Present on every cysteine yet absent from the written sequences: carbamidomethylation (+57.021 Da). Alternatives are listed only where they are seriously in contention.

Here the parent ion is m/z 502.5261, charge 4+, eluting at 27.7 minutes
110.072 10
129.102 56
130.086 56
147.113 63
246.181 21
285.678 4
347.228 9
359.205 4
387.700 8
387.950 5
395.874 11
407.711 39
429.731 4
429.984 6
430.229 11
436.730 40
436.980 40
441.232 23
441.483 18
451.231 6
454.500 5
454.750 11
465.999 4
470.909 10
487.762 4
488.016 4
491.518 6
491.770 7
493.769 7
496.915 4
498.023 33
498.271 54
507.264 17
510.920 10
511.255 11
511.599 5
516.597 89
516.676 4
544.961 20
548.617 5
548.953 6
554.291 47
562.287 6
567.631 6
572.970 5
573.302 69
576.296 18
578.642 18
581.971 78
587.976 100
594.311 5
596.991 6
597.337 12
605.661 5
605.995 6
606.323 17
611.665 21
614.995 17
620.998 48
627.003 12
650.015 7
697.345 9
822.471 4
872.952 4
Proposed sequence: RAVSREDSQRPGAHLTVK [99%]
Modified residues: none | Calculated monoisotopic mass: 2006.0770 Da | Precursor mass error: -0.8 ppm | Backbone bonds with an ion: 9 of 17 | Observed mass: 2006.075 Da | Order not shown by the fragments: R1-R5, E6-D7, Q9-R10, P11-A13
Peak assignments: {"110.07": "immonium H", "129.10": "y1-H2O", "130.09": "y1-NH3", "147.11": "y1", "246.18": "y2", "285.68": "b5++", "347.23": "y3", "395.87": "b10+++", "407.71": "b7++", "451.23": "b8++", "470.91": "b13+++", "498.02": "precursor-H2O++++", "498.27": "precursor-NH3++++", "516.60": "b14+++", "554.29": "b15+++", "587.98": "b16+++", "597.34": "y11++", "621.00": "b17+++", "697.35": "b13-NH3++", "872.95": "b16-NH3++"}

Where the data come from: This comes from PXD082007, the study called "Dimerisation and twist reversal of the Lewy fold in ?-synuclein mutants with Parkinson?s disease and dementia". Sample species: Homo sapiens. Recorded for this sample: material: brain; extract: sarkosyl-insoluble fraction; method: label-free LC-MS/MS, Q Exactive Plus. Protease for the digest: trypsin. Method used for fragmentation: HCD.